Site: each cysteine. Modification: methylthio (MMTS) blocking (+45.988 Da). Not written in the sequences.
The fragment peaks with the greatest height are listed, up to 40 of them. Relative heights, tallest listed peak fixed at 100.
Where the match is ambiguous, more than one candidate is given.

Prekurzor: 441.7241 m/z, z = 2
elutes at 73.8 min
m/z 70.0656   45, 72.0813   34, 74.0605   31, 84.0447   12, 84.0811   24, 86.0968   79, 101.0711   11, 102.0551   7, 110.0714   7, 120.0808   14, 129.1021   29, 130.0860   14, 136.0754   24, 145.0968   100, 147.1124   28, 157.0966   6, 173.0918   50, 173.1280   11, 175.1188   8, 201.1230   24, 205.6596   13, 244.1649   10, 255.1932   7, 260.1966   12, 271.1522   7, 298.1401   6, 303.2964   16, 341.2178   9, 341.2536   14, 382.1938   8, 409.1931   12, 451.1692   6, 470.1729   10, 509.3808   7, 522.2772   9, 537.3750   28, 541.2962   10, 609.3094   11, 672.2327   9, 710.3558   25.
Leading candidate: TATSLCLK
Confidence: very strong, 99%
Runners-up: none close
PTMs: only the fixed ones
Formula: C36H67N9O12S2
Theoretical neutral mass: 881.4351 Da
Share of listed intensity explained: 60%
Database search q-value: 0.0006
From protein: LINE-1 type transposase domain-containing protein 1 (L1td1, Q587J6)
Residues the ladder does not order: T1-A2
Assignments:
a2	145.0968
imm L/I	86.0968
b2	173.0918
a1	74.0605
y1-H2O	129.1021
y1	147.1124
y6	710.3558
SL internal	201.1230
imm K-NH3	84.0811
y1-NH3	130.0860
y2	260.1966
y3	409.1931
y5	609.3094
SL-CO internal	173.1280
y4	522.2772
y7-H2O++	382.1938
TSLC internal	451.1692

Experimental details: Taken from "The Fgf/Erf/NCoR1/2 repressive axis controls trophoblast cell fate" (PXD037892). Taxon: Mus musculus. Experimental condition: strain: TSGFP trophoblast stem cell line; material: trophoblast stem cells; genotype: Tbl1x-3xFlag overexpression; treatment: PD0325901; dose: 3 µM; extract: anti-FLAG co-immunoprecipitation of nuclear extract, on-bead digest; method: Q Exactive HF. The proteins had been digested by trypsin. How were the ions fragmented? By HCD.